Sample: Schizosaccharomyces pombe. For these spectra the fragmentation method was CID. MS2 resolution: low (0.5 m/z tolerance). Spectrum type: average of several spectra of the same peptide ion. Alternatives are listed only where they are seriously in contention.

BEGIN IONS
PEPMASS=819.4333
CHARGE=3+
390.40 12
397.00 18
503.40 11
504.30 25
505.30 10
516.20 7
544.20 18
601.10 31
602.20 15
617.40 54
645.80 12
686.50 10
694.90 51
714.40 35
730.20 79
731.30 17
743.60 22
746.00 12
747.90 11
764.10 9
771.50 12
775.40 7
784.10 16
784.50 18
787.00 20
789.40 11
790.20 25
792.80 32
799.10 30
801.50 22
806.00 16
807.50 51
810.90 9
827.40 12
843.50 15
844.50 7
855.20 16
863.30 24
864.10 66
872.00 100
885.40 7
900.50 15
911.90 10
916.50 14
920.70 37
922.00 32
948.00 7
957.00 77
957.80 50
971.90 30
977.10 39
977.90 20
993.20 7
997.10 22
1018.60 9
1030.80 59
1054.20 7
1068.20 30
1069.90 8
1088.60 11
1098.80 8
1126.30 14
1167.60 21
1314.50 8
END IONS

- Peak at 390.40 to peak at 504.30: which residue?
  Difference 113.90, in line with asparagine (N) (residue mass 114.04).

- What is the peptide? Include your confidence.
  E(-18.01)VADFGLIGLAVM(+15.99)GQNLILNGADK 0.99

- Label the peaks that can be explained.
  390.40 is y4, 397.00 is b4, 504.30 is y5, 505.30 is y5 M+1, 516.20 is a5, 544.20 is b5, 601.10 is b6, 602.20 is b6 M+1, 617.40 is y6, 645.80 is y12++, 694.90 is y13++, 714.40 is b7, 730.20 is y7 or y14++, 787.00 is y15++, 807.50 is b16++, 827.40 is b8, 843.50 is y8, 844.50 is y8 M+1, 864.10 is b17++, 872.00 is y17++, 920.70 is b18++, 948.00 is y19-H2O++, 957.00 is y19++, 977.10 is b19++, 1030.80 is y20++, 1167.60 is b12, 1314.50 is b13

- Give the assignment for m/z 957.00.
  m/z 957.00 = y19++; the last 19 residues (GLIGLAVMGQNLILNGADK), charge 2+.

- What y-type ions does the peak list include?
  y4, y5, y6, y8, y12, y13, y15, y17, y19 and y20.